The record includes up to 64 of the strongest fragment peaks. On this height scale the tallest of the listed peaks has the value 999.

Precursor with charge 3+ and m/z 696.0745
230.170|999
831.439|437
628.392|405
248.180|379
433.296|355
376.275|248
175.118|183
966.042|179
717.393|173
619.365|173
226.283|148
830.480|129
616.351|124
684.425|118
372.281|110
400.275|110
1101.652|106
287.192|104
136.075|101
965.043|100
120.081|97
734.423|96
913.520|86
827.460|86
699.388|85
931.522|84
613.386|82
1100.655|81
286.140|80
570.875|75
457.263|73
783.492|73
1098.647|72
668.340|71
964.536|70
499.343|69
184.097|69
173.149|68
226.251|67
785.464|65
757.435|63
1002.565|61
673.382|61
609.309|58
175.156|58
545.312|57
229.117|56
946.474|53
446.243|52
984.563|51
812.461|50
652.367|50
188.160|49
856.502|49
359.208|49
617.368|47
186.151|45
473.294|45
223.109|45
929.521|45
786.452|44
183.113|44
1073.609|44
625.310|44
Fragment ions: 230.170 [tag ion]; 831.439 [y6]; 628.392 [b8^2]; 433.296 [y2]; 376.275 [y1]; 619.365 [y4]; 684.425 [b5]; 372.281 [a2]; 400.275 [b2]; 287.192 [b1]; 734.423 [b10^2]; 827.460 [b12^2]; 613.386 [b4]; 570.875 [b7^2]; 783.492 [b6]; 499.343 [b3]; 946.474 [y7]; 652.367 [y8^2]
Shortlist:
1. [+229.1629]-GIVNAVK[+229.1629]DPDAN[+0.9840]GK[+229.1629] | secure, 99%
Modified residues: a TMT 6/10/11-plex tag on the N-terminus, a TMT 6/10/11-plex tag on K7, deamidation on N12 and a TMT 6/10/11-plex tag on K14; Theoretical neutral mass: 2085.2039 Da; Mass error: -1.0 ppm; Matched intensity: 49%; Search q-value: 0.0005; From protein: NADH dehydrogenase [ubiquinone] 1 alpha subcomplex subunit 9, mitochondrial (NDUFA9, Q16795); Protein's organism: Homo sapiens; Precursor neutral mass: 2085.202 Da

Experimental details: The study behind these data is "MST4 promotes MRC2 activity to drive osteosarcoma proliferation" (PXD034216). The analysed material came from Homo sapiens. Experimental condition: strain: SaOS-2; material: osteosarcoma cells; tmt mix: MST4 overexpression and empty vector control, three replicates each. Protease for the digest: trypsin. The peptide ions were fragmented by HCD; the mass spectrometer was Orbitrap Fusion.